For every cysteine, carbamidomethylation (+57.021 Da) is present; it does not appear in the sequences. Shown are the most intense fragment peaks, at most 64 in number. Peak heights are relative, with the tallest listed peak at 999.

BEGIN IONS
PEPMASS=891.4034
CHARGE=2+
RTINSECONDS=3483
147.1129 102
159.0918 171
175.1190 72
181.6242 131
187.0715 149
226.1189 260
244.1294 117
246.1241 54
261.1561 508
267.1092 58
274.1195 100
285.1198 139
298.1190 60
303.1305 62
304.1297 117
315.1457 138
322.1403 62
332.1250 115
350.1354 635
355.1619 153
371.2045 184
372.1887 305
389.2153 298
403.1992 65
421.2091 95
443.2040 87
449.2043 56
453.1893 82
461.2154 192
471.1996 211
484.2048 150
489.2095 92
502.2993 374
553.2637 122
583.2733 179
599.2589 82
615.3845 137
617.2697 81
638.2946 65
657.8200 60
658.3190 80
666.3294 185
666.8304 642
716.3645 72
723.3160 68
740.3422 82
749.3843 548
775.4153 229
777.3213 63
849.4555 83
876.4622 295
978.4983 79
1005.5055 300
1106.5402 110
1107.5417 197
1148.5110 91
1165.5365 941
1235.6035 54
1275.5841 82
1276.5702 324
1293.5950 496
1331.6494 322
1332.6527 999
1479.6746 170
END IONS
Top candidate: AGSSWQCETCLLQNK
Assignment confidence: very strong, 99%
Mods: only the fixed ones | Bond coverage: 11 of 14 | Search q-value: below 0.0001 | Neutral mass: 1780.792 Da
Interpreted peaks: 1165.5365 y9, 261.1561 y2, 1293.5950 y10, 502.2993 y4, 1276.5702 y10-NH3, 372.1887 y3-NH3, 1005.5055 y8, 389.2153 y3, 876.4622 y7, 775.4153 y6, 471.1996 b5-H2O, 461.2154 a5, 371.2045 y3-H2O, 583.2733 y9^2+, 159.0918 immonium W, 1479.6746 y11, 285.1198 b4-H2O, 315.1457 WQ internal, 615.3845 y5, 244.1294 y2-NH3, 147.1129 y1, 274.1195 SW internal, 489.2095 b5, 1148.5110 y9-NH3, 599.2589 b6-H2O, 1275.5841 y10-H2O, 740.3422 y11^2+, 617.2697 b6, 638.2946 y10-H2O^2+, 303.1305 b4, 246.1241 SW-CO internal
Further peaks fit a co-eluting peptide: EGYVPQEEVPVYENK (2+, m/z 890.43): 187.0715 b2, 350.1354 b3, 449.2043 b4, 553.2637 y4, 749.3843 y6, 1106.5402 y9, 1331.6494 y11

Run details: Source organism: Cricetulus griseus. Recorded for this sample: strain: CHO-K1GS (non-antibody producing); material: cell pellet; medium: CD FortiCHO with 4 mM L-glutamine; treatment: cycloheximide before harvest; dose: 100 µg/ml for 5 min; time: 96 h (exponential phase). Enzyme used for proteolysis: trypsin. Which instrument and fragmentation? Orbitrap Eclipse and HCD.